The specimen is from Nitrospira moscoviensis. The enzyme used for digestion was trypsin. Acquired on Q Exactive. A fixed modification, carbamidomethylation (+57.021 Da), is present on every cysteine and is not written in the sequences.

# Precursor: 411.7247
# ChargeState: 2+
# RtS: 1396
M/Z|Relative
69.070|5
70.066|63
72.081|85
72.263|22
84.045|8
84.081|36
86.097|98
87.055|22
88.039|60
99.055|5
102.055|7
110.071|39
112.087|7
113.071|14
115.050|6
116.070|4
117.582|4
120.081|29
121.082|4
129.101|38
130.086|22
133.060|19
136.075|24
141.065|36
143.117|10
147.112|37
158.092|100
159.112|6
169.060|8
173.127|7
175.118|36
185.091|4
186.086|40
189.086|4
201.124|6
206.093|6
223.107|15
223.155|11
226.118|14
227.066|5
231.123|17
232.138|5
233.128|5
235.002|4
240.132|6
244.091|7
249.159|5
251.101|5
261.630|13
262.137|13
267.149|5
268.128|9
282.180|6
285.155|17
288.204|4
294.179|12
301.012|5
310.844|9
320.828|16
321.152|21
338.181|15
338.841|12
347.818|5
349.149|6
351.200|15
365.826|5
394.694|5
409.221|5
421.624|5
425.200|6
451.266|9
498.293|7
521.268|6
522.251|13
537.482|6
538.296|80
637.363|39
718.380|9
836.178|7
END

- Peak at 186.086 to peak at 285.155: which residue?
  The separation is 99.069, consistent with valine (V) at residue mass 99.068.

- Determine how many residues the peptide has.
  It contains 7 residues.

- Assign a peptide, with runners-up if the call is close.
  {"NAVSLYR": "high"}

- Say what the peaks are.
  175.118 -> y1, 338.181 -> y2, 451.266 -> y3, 538.296 -> y4, 637.363 -> y5, 186.086 -> b2, 285.155 -> b3, 321.152 -> y2-17, 521.268 -> y4-17, 169.060 -> b2-17, 268.128 -> b3-17, 87.055 -> a1, 158.092 -> a2, 173.127 -> int SL-28, 201.124 -> int SL, 72.081 -> immonium V, 86.097 -> immonium L/I, 112.087 -> immonium R-17, 136.075 -> immonium Y

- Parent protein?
  DNA gyrase subunit A (gyrA, A0A0K2G694), residues 518 to 524.